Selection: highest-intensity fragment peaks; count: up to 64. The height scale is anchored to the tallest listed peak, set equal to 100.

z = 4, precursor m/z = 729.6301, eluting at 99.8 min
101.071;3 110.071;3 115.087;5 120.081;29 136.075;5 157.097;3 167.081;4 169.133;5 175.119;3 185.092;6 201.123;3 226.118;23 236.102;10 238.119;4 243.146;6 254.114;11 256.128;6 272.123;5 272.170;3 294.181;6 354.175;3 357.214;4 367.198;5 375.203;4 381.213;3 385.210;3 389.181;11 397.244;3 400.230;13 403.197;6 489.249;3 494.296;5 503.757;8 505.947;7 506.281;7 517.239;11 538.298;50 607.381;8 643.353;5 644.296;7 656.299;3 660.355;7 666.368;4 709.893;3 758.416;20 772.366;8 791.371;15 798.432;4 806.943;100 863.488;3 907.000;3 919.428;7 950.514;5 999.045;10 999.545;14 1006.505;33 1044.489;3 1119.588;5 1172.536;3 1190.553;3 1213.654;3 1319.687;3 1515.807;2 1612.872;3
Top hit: GAPQYPSAFPSSLPPVSLLPHEKDQPR
Conf.: 0.99
Other candidates: -
Mods: none
Formula: C133H203N35O39
Mass error: -2.2 ppm
Share of listed intensity explained: 87%
Bond coverage: 18 of 26
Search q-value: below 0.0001
Measured neutral mass: 2914.491 Da
Residues whose order the peaks leave open: G1-P3, P6-A8, S17-L18, P20-E22, K23-D24
Peak annotations: 175.119 y1+, 272.170 y2+, 400.230 y3+, 643.353 y5+, 1006.505 y8+, 503.757 y8++, 1119.588 y9+, 1319.687 y11+, 660.355 y11++, 709.893 y12++, 1515.807 y13+, 758.416 y13++, 505.947 y13+++, 1612.872 y14+, 806.943 y14++, 538.298 y14+++, 863.488 y15++, 907.000 y16++, 950.514 y17++, 999.045 y18++, 666.368 y18+++, 226.118 b3+, 354.175 b4+, 517.239 b5+, 772.366 b8+, 919.428 b9+, 1190.553 b12+, 798.432 y14-NH3++, 1172.536 b12-H2O+, 101.071 a2+, 157.097 int. PS-CO, 167.081 int. PS-H2O, 185.092 int. PS, 201.123 int. SL, 238.119 int. PSA-H2O, 254.114 int. PSS-H2O, 256.128 int. PSA, 272.123 int. PSS, 294.181 int. PPV, 381.213 int. PPVS, 385.210 int. PSSL, 389.181 int. PQY, 397.244 int. PVSL, 403.197 int. PSAF, 494.296 int. PPVSL, 607.381 int. PPVSLL, 110.071 immonium H, 120.081 immonium F, 136.075 immonium Y, 506.281 y13+++ M+1, 999.545 y18++ M+1

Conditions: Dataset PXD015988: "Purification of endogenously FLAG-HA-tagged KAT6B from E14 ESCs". The sample was prepared from Mus musculus. Endogenous KAT6B was tagged at its N-terminus with FLAG-HA by CRISPR editing in mouse E14 embryonic stem cells, and KAT6B with its associated proteins was purified from nuclear extract by anti-FLAG affinity purification to identify interaction partners. Three replicate purifications were analysed. The sample was digested using trypsin. Instrument = Orbitrap Fusion Lumos; fragmentation = HCD.